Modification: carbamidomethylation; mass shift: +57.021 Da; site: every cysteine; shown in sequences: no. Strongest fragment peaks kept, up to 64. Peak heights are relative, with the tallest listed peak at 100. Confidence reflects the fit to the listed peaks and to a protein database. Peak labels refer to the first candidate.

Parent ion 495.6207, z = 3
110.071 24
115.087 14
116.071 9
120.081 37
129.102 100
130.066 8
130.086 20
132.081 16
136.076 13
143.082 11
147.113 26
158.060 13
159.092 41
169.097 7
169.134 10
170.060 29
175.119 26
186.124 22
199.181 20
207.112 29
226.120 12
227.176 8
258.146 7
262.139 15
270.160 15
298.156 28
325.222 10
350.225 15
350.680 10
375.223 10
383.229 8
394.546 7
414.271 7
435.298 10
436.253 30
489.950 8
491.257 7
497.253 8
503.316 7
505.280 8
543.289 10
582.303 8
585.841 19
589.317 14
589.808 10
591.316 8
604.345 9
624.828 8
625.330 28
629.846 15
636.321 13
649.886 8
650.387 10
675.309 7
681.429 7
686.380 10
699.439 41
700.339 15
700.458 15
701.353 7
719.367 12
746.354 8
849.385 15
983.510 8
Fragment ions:
| m/z | ion |
|---|---|
| 147.113 | y1 |
| 262.139 | y2 |
| 375.223 | y3 |
| 503.316 | y4 |
| 699.439 | y6 |
| 350.225 | y6++ |
| 414.271 | y7++ |
| 585.841 | y10++ |
| 649.886 | y11++ |
| 543.289 | b4 |
| 129.102 | y1-H2O |
| 130.086 | y1-NH3 |
| 681.429 | y6-H2O |
| 298.156 | b2-NH3 |
| 489.950 | prec-NH3+++ |
| 325.222 | internal KPV |
| 159.092 | imm W |
| 650.387 | y11++ iso1 |
Proposed peptide: WKIDDKPVKIDK
Probability correct: 0.99
Other candidates: none found
Calculated monoisotopic mass: 1483.8399 Da | Bond coverage: 9 of 11 | From protein: Signal peptidase complex subunit 2 (SPCS2, Q15005) | Residues: 39-50

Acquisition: This sample is of Homo sapiens origin. The sample: strain: U2OS; treatment: untreated; time: 0 h; extract: His10-SUMO-2 conjugate purification (denaturing). The digesting enzyme was trypsin. Fragmentation used: HCD.